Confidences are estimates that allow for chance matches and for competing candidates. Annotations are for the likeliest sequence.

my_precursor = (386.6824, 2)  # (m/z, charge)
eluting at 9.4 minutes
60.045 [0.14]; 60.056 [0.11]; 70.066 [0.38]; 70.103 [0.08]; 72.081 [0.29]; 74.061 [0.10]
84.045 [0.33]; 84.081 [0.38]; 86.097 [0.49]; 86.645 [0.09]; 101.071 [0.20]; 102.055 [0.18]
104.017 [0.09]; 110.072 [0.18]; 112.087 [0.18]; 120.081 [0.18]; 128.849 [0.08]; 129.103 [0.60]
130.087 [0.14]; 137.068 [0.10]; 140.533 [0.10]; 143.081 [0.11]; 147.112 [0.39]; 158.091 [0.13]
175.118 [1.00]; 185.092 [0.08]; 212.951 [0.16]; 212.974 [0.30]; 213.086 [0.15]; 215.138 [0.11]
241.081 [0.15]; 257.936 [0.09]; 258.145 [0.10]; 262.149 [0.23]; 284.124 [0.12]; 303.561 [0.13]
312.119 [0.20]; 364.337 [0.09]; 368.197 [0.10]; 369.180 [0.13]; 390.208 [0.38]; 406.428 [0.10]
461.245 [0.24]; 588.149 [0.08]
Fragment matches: 175.118: y1+ +R; 262.149: y2+ +S; 390.208: y3+ +Q; 461.245: y4+ +A; 241.081: b2+ +[Gln->pyro-Glu]-QE; 312.119: b3+ +A; 158.091: y1-NH3+; 84.045: a1+; 213.086: a2+; 284.124: a3+; 60.045: immonium S; 101.071: immonium Q; 102.055: immonium E; 112.087: immonium R-NH3
Rank 1: [Gln->pyro-Glu]-QEAAQSR [near certain]
PTMs: cyclisation to pyroglutamate on the N-terminus | Chemical formula: C30H49N11O13 | Monoisotopic mass: 771.3511 Da | Mass error: -1.1 ppm | Intensity explained: 40% | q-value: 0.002 | Neutral mass: 771.350 Da

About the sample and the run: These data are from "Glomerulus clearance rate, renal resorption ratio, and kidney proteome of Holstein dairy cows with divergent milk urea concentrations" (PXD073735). Sample species: Bos taurus. Sample conditions: strain: German Holstein; material: kidney cortex and medulla; medium: total mixed ration, 15% crude protein. Proteolysis: trypsin. For these measurements the instrument was Q Exactive HF.